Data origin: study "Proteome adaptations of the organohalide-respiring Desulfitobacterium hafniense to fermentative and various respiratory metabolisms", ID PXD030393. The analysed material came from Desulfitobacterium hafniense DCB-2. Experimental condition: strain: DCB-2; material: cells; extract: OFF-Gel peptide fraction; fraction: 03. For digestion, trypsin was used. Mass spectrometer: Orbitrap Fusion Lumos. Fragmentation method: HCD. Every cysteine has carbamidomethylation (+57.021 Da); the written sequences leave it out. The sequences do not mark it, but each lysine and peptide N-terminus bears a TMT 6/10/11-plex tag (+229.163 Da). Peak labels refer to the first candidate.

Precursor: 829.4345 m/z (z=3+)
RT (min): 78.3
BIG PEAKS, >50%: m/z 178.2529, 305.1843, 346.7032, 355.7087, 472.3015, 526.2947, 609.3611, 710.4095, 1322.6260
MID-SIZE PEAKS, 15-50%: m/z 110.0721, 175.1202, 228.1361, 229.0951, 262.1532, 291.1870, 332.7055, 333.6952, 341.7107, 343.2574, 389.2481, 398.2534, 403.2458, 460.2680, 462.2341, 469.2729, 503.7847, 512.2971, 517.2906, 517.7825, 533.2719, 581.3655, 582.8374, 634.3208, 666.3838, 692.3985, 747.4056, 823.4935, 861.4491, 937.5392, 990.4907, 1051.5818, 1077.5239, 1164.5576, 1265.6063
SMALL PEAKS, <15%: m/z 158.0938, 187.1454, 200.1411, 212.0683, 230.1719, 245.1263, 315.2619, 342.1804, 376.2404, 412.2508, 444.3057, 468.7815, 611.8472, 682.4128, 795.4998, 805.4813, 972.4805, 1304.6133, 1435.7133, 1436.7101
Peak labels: 472.30 is b2 | 1322.63 is y13 | 609.36 is b3 | 355.71 is b4^2 | 305.18 is b3^2 | 346.70 is b4-H2O^2 | 710.41 is b4 | 526.29 is b7^2 | 861.45 is y8 | 1164.56 is y11 | 262.15 is y2 | 469.27 is b6^2 | 634.32 is y6 | 1077.52 is y10 | 823.49 is b5 | 1265.61 is y12 | 692.40 is b4-H2O | 581.37 is a3 | 110.07 is imm. H | 990.49 is y9 | 517.78 is b7-NH3^2 | 533.27 is y5 | 343.26 is b1 | 460.27 is b6-H2O^2 | 582.84 is b8^2 | 937.54 is b6 | 1051.58 is b7 | 229.10 is internal NN | 175.12 is y1 | 747.41 is y7 | 517.29 is b7-H2O^2 | 462.23 is y4 | 403.25 is b5-H2O^2 | 228.14 is internal IN | 1304.61 is y13-H2O | 1436.71 is y14+i | 230.17 is intact tag | 682.41 is a4 | 342.18 is internal INN | 315.26 is a1 | 1435.71 is y14 | 412.25 is b5^2 | 158.09 is y1-NH3 | 444.31 is a2 | 245.13 is y2-NH3 | 795.50 is a5 | 972.48 is y9-H2O | 805.48 is b5-H2O | 200.14 is internal IN-CO
Peptide candidates:
1. LEHTINNLGTSSENLTAAESR 99%
PTMs: only the fixed ones
Elemental formula: C100[13C]4H173N30[15N]O39
Precursor error: +8.2 ppm
Source protein: Flagellin (Dhaf_4189, B8FTV4)
Residues: 323-343
Residues the ladder does not order: A18-E19